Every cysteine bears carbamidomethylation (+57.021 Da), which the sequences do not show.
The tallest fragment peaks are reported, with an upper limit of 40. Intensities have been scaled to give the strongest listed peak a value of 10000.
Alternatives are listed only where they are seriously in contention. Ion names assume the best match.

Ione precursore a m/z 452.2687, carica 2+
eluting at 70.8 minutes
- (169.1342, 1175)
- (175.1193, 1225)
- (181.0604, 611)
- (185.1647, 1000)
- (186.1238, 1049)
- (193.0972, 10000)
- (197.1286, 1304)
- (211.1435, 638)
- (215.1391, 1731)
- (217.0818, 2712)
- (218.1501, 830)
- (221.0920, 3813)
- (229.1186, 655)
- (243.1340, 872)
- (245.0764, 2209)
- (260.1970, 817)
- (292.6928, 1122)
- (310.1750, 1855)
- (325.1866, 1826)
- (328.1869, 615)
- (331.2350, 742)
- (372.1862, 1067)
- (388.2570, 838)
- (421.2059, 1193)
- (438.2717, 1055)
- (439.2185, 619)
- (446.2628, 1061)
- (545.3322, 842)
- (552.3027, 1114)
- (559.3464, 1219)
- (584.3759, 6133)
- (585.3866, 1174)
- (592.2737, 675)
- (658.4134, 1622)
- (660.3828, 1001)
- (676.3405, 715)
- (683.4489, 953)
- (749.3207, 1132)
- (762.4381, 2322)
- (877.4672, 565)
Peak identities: 193.0972: a2+, 584.3759: y6+, 221.0920: b2+, 325.1866: int PVGA, 292.6928: y6++, 438.2717: int PVGAI, 683.4489: y7+, 388.2570: y4+, 260.1970: y2+, 331.2350: y3+
Hits: {"GYVPVGAIK": "99%"}
Calculated mass: 902.5226 Da | Bonds covered: 5 of 8 | Protein match: Uncharacterized protein (aq_1442, O67430) | Protein positions: 75-83 | Protein's organism: Aquifex aeolicus | Order not fixed by the main ion series: G1-Y2, P4-V5, I8-K9
Further peaks fit a co-eluting peptide: GYAGKDPLIEYK, 3+, precursor 451.91. Ions: 310.1750: y2+, 439.2185: y3+, 552.3027: y4+, 592.2737: b6+, 762.4381: y6+, 877.4672: y7+

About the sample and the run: Species of origin: Aquifex aeolicus. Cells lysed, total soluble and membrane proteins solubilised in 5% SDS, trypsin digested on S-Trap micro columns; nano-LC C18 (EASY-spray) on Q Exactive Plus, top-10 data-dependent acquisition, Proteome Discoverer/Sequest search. Conditions of this sample: strain: VF5; material: cells; medium: SME mineral medium with thiosulfate under H2/CO2; time: late exponential phase; extract: total protein extract (5% SDS), S-Trap digestion. Peptides were produced with trypsin as the protease. Acquired with HCD fragmentation.